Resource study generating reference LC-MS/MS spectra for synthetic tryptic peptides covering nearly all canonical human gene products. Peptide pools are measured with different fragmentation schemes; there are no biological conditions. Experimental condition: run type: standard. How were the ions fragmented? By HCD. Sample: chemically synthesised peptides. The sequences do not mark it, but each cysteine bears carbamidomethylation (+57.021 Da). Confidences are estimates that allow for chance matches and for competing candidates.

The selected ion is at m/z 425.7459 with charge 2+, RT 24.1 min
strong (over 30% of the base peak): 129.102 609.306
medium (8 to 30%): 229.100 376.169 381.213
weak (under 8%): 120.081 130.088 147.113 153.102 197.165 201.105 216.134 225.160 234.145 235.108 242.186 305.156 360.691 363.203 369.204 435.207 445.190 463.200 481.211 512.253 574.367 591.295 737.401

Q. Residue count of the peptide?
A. Residue count: 7.

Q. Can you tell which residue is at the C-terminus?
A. Lysine (K).

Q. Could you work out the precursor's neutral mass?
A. That works out to 849.477 Da: (m/z − 1.00728) × 2.

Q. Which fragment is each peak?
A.
y1 +K: 147.11
y2 +S: 234.15
y3 +F: 381.21
y4 +M: 512.25
y5 +P: 609.31
y5++: 305.16
y6 +K: 737.40
y6++: 369.20
b2 +LK: 242.19
y1-H2O: 129.10
y1-NH3: 130.09
y2-H2O: 216.13
y3-H2O: 363.20
y5-H2O: 591.30
y6-NH3++: 360.69
b2-NH3: 225.16
internal PM-CO: 201.11
internal PM: 229.10
internal FS: 235.11
internal PMF: 376.17
internal PMFS: 463.20
immonium F: 120.08

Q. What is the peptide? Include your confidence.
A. LKPMFSK (confident)

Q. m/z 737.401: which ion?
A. The annotation at m/z 737.401 is y6, which stands for the last 6 residues (KPMFSK), charge 1+.